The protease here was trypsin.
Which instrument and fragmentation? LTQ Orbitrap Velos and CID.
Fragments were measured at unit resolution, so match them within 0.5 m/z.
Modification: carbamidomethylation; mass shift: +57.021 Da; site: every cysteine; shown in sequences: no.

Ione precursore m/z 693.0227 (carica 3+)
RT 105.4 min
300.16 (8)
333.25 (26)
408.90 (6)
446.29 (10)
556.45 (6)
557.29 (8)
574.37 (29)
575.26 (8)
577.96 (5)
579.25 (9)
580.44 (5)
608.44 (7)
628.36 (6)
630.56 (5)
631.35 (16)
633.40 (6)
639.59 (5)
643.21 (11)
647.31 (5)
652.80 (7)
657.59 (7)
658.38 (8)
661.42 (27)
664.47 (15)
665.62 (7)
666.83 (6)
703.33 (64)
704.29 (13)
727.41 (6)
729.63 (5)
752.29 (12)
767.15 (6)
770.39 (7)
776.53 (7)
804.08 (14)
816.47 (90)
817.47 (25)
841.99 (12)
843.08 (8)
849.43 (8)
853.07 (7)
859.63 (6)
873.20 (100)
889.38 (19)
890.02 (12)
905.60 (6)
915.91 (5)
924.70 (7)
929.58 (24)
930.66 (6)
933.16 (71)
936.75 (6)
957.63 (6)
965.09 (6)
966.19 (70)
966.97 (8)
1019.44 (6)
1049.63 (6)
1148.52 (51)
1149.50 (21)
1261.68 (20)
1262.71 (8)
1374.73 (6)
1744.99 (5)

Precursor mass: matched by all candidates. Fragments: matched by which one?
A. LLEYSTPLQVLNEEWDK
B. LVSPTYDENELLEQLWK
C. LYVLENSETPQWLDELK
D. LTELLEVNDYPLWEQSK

B fits best. How many b and y ions match? 3 for A, 18 for B, 1 for C and 0 for D.

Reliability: 99%
Peak assignments: b15^2 (873.20), y6 (816.47), y15^2 (933.16), b16^2 (966.19), y5 (703.33), b10 (1148.52), y4 (574.37), b6 (661.42), y2 (333.25), y6 M+1 (817.47), y7 (929.58), b10 M+1 (1149.50), b11 (1261.68), y14^2 (889.38), b11^2 (631.35), y5 M+1 (704.29), b13^2 (752.29), y3 (446.29), y4 M+1 (575.26), b3 (300.16), y4-17 (557.29), b11 M+1 (1262.71), b7 (776.53), a6 (633.40), y4-18 (556.45), y7 M+1 (930.66), b9 (1019.44), y6^2 (408.90), b12 (1374.73), b8 (905.60), y9-18^2 (577.96), b15 (1744.99)